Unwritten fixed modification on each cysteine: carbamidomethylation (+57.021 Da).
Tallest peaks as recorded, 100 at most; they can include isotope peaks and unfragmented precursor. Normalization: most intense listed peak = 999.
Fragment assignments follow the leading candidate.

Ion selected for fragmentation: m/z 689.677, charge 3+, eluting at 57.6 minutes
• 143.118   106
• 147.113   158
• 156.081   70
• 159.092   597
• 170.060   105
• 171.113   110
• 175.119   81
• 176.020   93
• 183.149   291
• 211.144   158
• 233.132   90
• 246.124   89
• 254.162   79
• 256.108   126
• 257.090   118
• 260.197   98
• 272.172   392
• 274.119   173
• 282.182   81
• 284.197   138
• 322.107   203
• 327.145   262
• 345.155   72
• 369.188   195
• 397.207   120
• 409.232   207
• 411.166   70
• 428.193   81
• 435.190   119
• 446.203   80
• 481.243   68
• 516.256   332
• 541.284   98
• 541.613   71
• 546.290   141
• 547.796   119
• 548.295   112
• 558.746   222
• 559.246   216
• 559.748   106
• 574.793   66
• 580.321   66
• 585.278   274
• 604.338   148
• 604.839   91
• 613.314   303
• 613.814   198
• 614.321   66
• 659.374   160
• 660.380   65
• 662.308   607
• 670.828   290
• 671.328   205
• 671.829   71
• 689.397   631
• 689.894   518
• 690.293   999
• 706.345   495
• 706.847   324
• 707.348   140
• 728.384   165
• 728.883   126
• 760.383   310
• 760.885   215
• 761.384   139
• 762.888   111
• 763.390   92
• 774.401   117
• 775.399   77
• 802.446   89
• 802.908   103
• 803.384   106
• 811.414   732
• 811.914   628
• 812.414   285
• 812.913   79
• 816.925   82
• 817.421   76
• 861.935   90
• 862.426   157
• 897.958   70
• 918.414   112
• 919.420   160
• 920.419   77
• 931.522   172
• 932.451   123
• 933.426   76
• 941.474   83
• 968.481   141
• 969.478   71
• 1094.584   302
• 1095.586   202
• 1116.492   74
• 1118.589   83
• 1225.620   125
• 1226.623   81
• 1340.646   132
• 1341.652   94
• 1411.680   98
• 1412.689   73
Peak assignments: 147.113 -> y1 +K; 481.243 -> y4 +YNG; 760.383 -> y14^2; 816.925 -> y15^2 +I; 322.107 -> b3 +SSM[Oxidation]; 435.190 -> b4 +I; 932.451 -> b17^2; 728.384 -> y14-CH4SO^2; 728.883 -> y14-CH4SO^2 M+1; 760.885 -> y14^2 M+1; 761.384 -> y14^2 M+2; 817.421 -> y15^2 M+1
Top hit: SSM[Oxidation]IIPSM[Oxidation]IGHTISVYNGK - 0.90
Modifications: oxidation on M3 and oxidation on M8; Molecular formula: C89H147N23O29S2; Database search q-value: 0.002; Protein: Small ribosomal subunit protein uS19c (rps19, D1J748); Organism: Ectocarpus siliculosus; Residues whose order the peaks leave open: S1-M3, P6-V15, Y16-N17

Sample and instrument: Sample organism: Ectocarpus siliculosus. Recorded for this sample: strain: Ec32; material: histones from isolated nuclei; extract: acid-extracted histones, SDS-PAGE gel band, protease digest. The peptides come from proteins digested with trypsin. Setup: Q Exactive HF-X, HCD.